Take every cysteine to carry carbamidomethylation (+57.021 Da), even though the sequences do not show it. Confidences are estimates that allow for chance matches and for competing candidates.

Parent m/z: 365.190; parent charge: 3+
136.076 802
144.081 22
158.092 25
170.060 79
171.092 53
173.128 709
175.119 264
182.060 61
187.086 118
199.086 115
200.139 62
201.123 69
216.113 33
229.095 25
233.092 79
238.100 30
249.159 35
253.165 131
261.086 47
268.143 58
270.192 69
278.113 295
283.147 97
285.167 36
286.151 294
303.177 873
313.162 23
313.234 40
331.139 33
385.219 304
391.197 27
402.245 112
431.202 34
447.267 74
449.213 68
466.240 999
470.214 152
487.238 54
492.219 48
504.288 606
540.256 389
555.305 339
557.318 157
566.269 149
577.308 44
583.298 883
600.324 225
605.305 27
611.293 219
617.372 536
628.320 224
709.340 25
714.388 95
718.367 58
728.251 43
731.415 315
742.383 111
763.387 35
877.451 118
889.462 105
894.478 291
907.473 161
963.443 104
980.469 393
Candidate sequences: unidentified
Neutral mass: 1092.548 Da

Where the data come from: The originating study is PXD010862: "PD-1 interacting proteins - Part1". The analysed material came from Mus musculus. For digestion, trypsin was used. MS instrument: Orbitrap Fusion Lumos. Peaks come from MaxQuant's processed lists, in which most multiply charged fragments are given as 1+.